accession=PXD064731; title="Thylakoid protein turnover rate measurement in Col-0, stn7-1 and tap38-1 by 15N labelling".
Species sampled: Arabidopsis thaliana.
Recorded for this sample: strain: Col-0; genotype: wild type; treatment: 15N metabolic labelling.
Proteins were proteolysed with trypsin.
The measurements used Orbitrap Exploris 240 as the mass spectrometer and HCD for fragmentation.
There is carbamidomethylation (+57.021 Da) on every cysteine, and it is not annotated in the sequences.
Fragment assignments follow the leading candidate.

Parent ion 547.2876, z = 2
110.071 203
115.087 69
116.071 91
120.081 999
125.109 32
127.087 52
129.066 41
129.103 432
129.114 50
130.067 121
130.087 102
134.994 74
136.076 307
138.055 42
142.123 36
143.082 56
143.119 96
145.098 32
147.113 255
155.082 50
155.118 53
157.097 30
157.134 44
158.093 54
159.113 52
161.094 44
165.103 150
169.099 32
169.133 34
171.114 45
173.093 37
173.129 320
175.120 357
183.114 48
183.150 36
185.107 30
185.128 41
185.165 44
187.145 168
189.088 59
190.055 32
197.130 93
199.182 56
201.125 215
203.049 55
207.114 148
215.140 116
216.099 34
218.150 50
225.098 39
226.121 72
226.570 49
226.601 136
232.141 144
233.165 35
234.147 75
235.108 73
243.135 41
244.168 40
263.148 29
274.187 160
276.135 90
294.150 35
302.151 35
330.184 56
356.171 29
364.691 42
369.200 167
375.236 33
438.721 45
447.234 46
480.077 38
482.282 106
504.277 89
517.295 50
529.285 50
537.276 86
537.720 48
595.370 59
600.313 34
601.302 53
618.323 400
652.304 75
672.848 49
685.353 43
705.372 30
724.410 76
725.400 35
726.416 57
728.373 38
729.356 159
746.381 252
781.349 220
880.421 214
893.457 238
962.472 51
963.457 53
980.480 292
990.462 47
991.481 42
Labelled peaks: 120.081 -> F immonium, 129.114 -> R immonium, 158.093 -> y1-NH3, 173.129 -> a2, 175.120 -> y1, 183.114 -> b2-H2O, 201.125 -> b2, 274.187 -> y2, 330.184 -> b3-H2O, 364.691 -> y6-H2O 2+, 438.721 -> y7-NH3 2+, 447.234 -> y7 2+, 504.277 -> y4, 600.313 -> y5-H2O, 601.302 -> y5-NH3, 618.323 -> y5, 728.373 -> y6-H2O, 729.356 -> y6-NH3, 746.381 -> y6, 893.457 -> y7, 962.472 -> y8-H2O, 963.457 -> y8-NH3, 980.480 -> y8
Possible peptides:
- LSFQNTEVR - 99%
Modifications: none
Monoisotopic mass: 1092.5564 Da
Precursor error: +3.9 ppm
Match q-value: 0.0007
Order not shown by the fragments: T6-E7
Likely co-fragmented peptide: ITVEDYAQR [z=2] - 215.140 -> b2, 537.276 -> y4, 652.304 -> y5, 781.349 -> y6, 880.421 -> y7